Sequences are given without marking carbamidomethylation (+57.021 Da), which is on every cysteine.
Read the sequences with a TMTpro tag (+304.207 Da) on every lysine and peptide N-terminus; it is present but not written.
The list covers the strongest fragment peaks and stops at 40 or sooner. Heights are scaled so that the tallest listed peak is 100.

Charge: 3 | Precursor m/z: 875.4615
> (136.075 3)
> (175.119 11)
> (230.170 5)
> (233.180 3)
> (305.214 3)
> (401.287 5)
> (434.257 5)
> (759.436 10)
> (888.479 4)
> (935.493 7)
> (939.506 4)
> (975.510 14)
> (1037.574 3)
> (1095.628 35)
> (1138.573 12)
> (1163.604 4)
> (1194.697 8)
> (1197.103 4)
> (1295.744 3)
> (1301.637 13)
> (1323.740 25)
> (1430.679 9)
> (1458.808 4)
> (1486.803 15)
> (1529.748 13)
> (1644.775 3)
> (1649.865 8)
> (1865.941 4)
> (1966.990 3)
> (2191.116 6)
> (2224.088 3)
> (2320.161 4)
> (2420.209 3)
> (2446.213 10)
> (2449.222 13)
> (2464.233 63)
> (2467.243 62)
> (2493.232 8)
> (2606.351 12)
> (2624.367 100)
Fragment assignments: prec+ at 2624.37; b4+ at 1095.63; b6+ at 1323.74; b7+ at 1486.80; y8+ at 975.51; y12+ at 1529.75; y10+ at 1301.64; y9+ at 1138.57; y1+ at 175.12; y6+ at 759.44; y11+ at 1430.68; b5+ at 1194.70; b8+ at 1649.87; y15+ at 2191.12; y3+ at 401.29; b1+ at 434.26; y7+ at 888.48; b10+ at 1865.94; b14-NH3+ at 2320.16; a7+ at 1458.81; a6+ at 1295.74; b13+ at 2224.09; Imm-Y at 136.08; b11+ at 1966.99; intact tag at 305.21; y13+ at 1644.78
Matches:
1. EKNDVEYYSETQELLR [99%]
Monoisotopic mass: 2623.3627 Da; Error: +0.0 ppm; Share of listed intensity explained: 62%; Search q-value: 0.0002; Order not shown by the fragments: K2-N3, Q12-E13

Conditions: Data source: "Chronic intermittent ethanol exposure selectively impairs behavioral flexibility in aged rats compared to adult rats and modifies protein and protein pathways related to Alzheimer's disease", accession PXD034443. Sample origin: Rattus norvegicus. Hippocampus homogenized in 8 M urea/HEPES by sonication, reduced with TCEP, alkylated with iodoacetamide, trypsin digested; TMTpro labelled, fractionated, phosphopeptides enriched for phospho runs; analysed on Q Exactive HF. Conditions of this sample: material: hippocampus; time: aged (70 weeks old at start); tmt mix: ethanol gavage and water gavage rats; fraction: 16. enzyme=trypsin. Instrument | Q Exactive HF.